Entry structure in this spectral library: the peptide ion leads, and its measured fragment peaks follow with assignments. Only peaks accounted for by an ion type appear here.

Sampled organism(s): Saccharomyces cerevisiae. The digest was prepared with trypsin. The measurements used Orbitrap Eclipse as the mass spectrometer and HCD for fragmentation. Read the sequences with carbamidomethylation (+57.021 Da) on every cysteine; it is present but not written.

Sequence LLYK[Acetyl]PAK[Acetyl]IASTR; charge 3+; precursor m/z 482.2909
126.092 696 immonium K(ac)-NH3
136.076 196 immonium Y
143.118 30 immonium K(ac)
158.093 43 y1-NH3
175.120 191 y1
199.181 265 a2
227.176 124 b2
256.203 65 internal K[Acetyl]I-CO
259.141 51 y2-NH3
276.168 53 y2
284.198 39 internal K[Acetyl]I
334.177 223 internal YK[Acetyl]
339.204 207 internal K[Acetyl]PA
346.173 50 y3-NH3
363.200 278 y3
390.239 32 b3
416.227 37 y4-H2O
417.209 26 y4-NH3
434.237 999 y4
443.262 164 y8²⁺
447.261 106 internal LYK[Acetyl]
452.288 56 internal PAK[Acetyl]I
528.316 32 y9²⁺
532.350 42 a4
547.321 739 y5
560.346 271 b4
717.427 181 y6
728.436 62 b6
788.464 107 y7
885.517 508 y8
898.542 63 b7
Confidence in the match: high